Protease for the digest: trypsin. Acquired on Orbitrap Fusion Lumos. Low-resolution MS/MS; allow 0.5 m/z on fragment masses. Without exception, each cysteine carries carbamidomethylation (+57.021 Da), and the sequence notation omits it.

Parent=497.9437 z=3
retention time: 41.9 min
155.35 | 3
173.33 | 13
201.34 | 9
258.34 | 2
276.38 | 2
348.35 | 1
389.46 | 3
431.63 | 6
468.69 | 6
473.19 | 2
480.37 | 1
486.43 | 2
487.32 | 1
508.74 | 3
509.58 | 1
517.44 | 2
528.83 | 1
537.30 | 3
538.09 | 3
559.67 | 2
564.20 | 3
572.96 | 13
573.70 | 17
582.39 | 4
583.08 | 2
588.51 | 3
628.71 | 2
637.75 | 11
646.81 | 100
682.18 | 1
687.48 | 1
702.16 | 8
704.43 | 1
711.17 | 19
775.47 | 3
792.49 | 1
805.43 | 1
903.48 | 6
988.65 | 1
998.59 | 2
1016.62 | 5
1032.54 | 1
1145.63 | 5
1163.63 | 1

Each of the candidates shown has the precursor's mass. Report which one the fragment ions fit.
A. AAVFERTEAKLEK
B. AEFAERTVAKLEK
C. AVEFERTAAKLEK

Option B, AEFAERTVAKLEK.

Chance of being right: 0.99
Interpreted peaks: y2 (276.38), y3 (389.46), y4 (517.44), y5 (588.51), y8++ (473.19), y10++ (572.96), y11++ (646.81), y11+++ (431.63), y12++ (711.17), b2 (201.34), b3 (348.35), y10-H2O++ (564.20), y11-H2O++ (637.75), y12-H2O++ (702.16), a2 (173.33)